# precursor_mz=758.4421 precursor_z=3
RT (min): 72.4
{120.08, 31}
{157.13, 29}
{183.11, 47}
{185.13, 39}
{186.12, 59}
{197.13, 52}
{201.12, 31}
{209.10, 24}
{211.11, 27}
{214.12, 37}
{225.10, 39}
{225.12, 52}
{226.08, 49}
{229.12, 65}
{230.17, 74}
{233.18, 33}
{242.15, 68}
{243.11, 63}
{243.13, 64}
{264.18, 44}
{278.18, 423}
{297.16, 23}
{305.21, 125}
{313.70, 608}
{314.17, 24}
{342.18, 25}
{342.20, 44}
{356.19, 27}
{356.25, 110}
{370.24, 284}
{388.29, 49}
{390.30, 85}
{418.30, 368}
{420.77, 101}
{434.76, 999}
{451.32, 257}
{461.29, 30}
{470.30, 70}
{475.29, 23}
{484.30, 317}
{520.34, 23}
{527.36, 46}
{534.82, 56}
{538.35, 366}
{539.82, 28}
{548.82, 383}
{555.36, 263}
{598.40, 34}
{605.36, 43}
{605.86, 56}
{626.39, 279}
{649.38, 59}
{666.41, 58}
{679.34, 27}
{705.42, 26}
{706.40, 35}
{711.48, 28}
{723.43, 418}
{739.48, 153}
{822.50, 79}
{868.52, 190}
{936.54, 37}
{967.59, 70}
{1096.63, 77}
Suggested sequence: (+304.21)-IHALEVELQNVGQSK(+304.21) (99%)
Modifications: a TMTpro tag on the N-terminus and a TMTpro tag on K15; Chemical formula: C88[13C]14H171N23[15N]4O30; Matched intensity: 89%; Backbone bonds with an ion: 14 of 14; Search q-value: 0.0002; Protein match: Golgin A3 (Golga3, D3ZLD5); Position in protein: 1040-1054; Organism: Rattus norvegicus; Measured neutral mass: 2272.304 Da; Residues whose order the peaks leave open: none
Labelled peaks:
451.32,y1 +K(+304.21)
538.35,y2 +S
666.41,y3 +Q
723.43,y4 +G
822.50,y5 +V
936.54,y6 +N
418.30,b1 +(+304.21)-I
555.36,b2 +H
278.18,b2^2+
626.39,b3 +A
313.70,b3^2+
739.48,b4 +L
370.24,b4^2+
868.52,b5 +E
434.76,b5^2+
967.59,b6 +V
484.30,b6^2+
1096.63,b7 +E
548.82,b7^2+
605.36,b8^2+ +L
520.34,y2-H2O
649.38,y3-NH3
705.42,y4-H2O
706.40,y4-NH3
475.29,b6-H2O^2+
539.82,b7-H2O^2+
390.30,a1
527.36,a2
598.40,a3
711.48,a4
157.13,internal AL-CO
185.13,internal AL
186.12,internal NV-CO
201.12,internal EV-CO
209.10,internal HA
211.11,internal EV-H2O
214.12,internal NV
225.12,internal LE-H2O
229.12,internal EV
242.15,internal LQ
243.11,internal QN
243.13,internal LE
314.17,internal ALE
342.18,internal QNV
342.20,internal LEV
356.19,internal LQN
305.21,intact tag
605.86,b8^2+ isotope

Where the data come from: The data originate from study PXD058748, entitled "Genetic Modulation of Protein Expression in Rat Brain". This sample is of Rattus norvegicus origin. Conditions of this sample: material: whole brain. The digesting enzyme was trypsin. Instrument: Orbitrap Fusion; fragmentation: HCD.